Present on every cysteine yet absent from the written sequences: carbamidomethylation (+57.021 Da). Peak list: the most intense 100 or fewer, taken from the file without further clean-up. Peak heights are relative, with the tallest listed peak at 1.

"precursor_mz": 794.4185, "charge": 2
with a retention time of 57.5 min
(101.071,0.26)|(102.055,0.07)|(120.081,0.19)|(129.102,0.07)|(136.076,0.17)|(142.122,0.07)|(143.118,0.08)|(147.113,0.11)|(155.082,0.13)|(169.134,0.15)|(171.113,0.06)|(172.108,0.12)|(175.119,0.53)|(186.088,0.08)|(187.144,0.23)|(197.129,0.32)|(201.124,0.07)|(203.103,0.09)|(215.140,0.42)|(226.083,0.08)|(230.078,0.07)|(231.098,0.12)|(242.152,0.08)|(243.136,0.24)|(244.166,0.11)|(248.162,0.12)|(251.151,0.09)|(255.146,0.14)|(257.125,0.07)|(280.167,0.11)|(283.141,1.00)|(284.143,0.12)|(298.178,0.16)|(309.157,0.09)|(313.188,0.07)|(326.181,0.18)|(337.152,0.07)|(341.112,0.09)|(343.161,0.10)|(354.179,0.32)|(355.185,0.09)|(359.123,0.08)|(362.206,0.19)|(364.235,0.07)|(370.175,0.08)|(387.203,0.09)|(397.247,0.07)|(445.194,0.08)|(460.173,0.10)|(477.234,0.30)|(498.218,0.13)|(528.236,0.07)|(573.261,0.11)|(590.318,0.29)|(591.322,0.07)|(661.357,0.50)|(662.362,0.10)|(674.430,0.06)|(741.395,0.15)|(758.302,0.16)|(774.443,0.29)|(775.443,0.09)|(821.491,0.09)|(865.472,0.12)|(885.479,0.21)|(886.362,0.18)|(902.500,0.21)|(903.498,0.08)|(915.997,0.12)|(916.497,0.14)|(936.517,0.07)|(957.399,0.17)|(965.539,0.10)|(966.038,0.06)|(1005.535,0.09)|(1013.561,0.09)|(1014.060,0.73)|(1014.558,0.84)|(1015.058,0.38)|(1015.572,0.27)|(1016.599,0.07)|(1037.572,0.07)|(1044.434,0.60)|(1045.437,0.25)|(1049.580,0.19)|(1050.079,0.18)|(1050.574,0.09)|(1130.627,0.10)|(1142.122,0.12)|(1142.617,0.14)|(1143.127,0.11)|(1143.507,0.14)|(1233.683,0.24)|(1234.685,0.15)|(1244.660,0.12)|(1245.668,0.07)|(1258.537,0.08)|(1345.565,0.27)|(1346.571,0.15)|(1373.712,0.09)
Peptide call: ITENDLQIALDNTK
ID confidence: 99%
Modified residues: none
Formula: C67H114N18O26
Calculated mass: 1586.8152 Da
Intensity explained: 29%
Backbone bonds with an ion: 12 of 13
Residues whose order the peaks leave open: I1-T2
Interpreted peaks: Q immonium = 101.071 | E immonium = 102.055 | y1-H2O = 129.102 | y1 = 147.113 | a2 = 187.144 | b2-H2O = 197.129 | b2 = 215.140 | y2 = 248.162 | int. QIA = 313.188 | int. END-H2O = 341.112 | int. NDL = 343.161 | int. END = 359.123 | y3 = 362.206 | int. TEND = 460.173 | y4 = 477.234 | b5 = 573.261 | y5 = 590.318 | y5 iso1 = 591.322 | y6 = 661.357 | y6 iso1 = 662.362 | y7 = 774.443 | y7 iso1 = 775.443 | y8-NH3 = 885.479 | y8 = 902.500 | y8 iso1 = 903.498 | y10 = 1130.627 | y11 = 1244.660 | y11 iso1 = 1245.668 | y12 = 1373.712
Probable second peptide in the scan: LESDVSAQMEYCR, 2+, precursor 794.34. Ions: y1 = 175.119 | b2 = 243.136 | b4 = 445.194 | y3 = 498.218 | y5 = 758.302 | y6 = 886.362 | y7 = 957.399 | y8 = 1044.434 | y9 = 1143.507 | y10 = 1258.537 | y11 = 1345.565

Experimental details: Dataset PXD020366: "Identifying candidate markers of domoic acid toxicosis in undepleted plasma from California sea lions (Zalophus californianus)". Species sampled: Zalophus californianus. Plasma diluted, reduced (DTT), alkylated (chloroacetamide), LysC/trypsin digested, C18 spin-column cleanup; nanoLC C18 65 min gradient on Orbitrap Fusion Lumos, positive mode, data-dependent HCD, high-resolution MS1 and MS2, label-free MS1 quantification. Sample details: material: plasma, undepleted. Digestion: trypsin. Instrument for these spectra: Orbitrap Fusion Lumos.